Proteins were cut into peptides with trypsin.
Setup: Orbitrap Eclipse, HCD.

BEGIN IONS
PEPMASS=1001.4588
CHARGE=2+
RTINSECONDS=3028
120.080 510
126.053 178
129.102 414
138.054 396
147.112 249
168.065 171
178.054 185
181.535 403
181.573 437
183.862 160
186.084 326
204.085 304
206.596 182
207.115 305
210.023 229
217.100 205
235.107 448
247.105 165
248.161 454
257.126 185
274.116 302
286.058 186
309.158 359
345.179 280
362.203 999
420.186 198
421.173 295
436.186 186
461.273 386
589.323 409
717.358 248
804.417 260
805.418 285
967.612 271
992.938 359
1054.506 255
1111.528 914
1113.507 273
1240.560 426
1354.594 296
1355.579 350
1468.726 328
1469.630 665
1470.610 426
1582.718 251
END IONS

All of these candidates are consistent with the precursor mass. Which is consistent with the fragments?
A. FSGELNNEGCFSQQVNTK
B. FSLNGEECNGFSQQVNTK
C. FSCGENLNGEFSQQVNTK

Candidate A.

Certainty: 99%
Peak assignments:
immonium F	120.080
y1-H2O	129.102
y1	147.112
a2	207.115
b2-H2O	217.100
b2	235.107
y2	248.161
internal-QQ	257.126
b3-H2O	274.116
y3-NH3	345.179
y3	362.203
b4	421.173
y4	461.273
y5	589.323
y7	804.417
precursor-NH3^2	992.938
y9	1054.506
y10	1111.528
y11	1240.560
y12	1354.594